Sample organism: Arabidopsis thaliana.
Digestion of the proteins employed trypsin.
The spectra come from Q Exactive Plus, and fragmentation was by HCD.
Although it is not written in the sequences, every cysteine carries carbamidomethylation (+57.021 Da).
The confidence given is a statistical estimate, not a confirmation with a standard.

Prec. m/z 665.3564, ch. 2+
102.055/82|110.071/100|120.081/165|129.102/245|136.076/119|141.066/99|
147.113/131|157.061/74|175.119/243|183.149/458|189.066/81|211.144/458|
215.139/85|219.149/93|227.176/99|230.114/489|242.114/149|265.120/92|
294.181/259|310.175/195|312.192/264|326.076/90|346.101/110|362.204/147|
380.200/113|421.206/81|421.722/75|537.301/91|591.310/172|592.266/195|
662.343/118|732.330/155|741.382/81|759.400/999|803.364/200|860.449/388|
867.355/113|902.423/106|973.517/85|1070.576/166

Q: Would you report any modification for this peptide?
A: Modifications to report: none.

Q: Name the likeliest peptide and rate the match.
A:
- GTTPLTPATQSQK: 0.99

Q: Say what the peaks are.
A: 129.102 [y1-H2O], 141.066 [b2-H2O], 147.113 [y1], 242.114 [b3-H2O], 294.181 [internal TPL-H2O], 312.192 [internal TPL], 362.204 [y3], 380.200 [y7++], 421.722 [y8-H2O++], 591.310 [y5], 662.343 [y6], 741.382 [y7-H2O], 759.400 [y7], 860.449 [y8], 1070.576 [y10]

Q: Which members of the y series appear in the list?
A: y1, y3, y5, y6, y7, y8 and y10.

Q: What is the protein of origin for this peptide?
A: Jacalin-related lectin 34 (JAL34, O04310), residues 550 to 562 (other genes whose proteins hold it: 3).